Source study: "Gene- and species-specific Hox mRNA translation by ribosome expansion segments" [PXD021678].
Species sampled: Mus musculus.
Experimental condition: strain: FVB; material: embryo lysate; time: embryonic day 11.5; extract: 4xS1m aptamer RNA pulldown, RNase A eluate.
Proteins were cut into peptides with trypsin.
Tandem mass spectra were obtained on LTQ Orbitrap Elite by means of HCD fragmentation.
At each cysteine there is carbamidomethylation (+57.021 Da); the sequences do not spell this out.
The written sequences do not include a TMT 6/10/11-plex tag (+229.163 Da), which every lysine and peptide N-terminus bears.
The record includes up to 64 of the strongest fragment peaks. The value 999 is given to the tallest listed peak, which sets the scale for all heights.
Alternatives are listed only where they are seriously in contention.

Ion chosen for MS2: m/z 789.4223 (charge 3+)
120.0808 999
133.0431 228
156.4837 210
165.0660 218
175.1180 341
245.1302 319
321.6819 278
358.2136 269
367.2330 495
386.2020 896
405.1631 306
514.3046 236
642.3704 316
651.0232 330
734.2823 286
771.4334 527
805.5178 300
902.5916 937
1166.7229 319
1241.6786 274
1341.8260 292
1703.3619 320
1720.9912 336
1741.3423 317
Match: HFQEVSSFLCPFLLSVAR 0.90
Modifications: only the fixed ones
Chemical formula: C107[13C]4H169N26[15N]O28S
Monoisotopic mass: 2365.2456 Da
Error: -0.2 ppm
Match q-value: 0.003
Organism: Mus musculus
Neutral mass: 2365.245 Da
Fragment assignments: y1 +R = 175.1180 | y7 = 805.5178 | b1 +H = 367.2330 | b2 +F = 514.3046 | b3 +Q = 642.3704 | b3++ = 321.6819 | b4 +E = 771.4334 | b4++ = 386.2020 | internal PF = 245.1302 | internal PFL = 358.2136 | internal CPF = 405.1631 | F immonium = 120.0808 | C(cam) immonium = 133.0431